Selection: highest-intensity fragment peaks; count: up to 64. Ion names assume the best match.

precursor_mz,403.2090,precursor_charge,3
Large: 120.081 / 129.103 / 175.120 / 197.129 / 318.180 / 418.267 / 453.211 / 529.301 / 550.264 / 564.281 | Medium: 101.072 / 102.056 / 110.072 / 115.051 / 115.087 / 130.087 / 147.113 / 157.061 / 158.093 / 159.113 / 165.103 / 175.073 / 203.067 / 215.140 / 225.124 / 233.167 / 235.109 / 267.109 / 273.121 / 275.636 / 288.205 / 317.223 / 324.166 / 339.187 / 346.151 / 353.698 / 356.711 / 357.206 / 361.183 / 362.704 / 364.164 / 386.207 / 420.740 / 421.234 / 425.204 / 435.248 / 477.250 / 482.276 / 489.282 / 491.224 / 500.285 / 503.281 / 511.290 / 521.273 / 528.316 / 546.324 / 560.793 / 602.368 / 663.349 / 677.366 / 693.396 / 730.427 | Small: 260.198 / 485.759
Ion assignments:
  175.12 y1
  120.08 Imm-F
  101.07 Imm-Q
  421.23 y7-NH3^2+
  503.28 y8^2+
  730.43 y6
  489.28 y4
  175.07 a2
  602.37 y5
  420.74 y7-H2O^2+
  361.18 y3
  203.07 b2
  560.79 y9^2+
  273.12 y2-NH3
  357.21 y6-NH3^2+
  158.09 y1-NH3
  356.71 y6-H2O^2+
Peptide: SDFQQLKADR (confidence 99%)
Theoretical neutral mass: 1206.5993 Da | Explained intensity: 32% | From protein: Uncharacterized protein (DEACI_1047, A0A8S0WM92) | Residues: 97-106 | Species: Acididesulfobacillus acetoxydans | Precursor neutral mass: 1206.605 Da | Order not shown by the fragments: F3-Q4, A8-D9
Likely interfering peptide: SVHEPLQTGLK (3+, m/z 403.56): y1 147.11, y2 260.20, b3 324.17, y4 418.27, b4 453.21, y5 546.32, b5 550.26, b6 663.35

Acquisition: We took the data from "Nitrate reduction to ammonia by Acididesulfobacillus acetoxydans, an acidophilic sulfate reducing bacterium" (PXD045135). The sample analysed here came from Acididesulfobacillus acetoxydans. Digestion protease: trypsin. Recorded with HCD fragmentation (instrument: Orbitrap Exploris 480).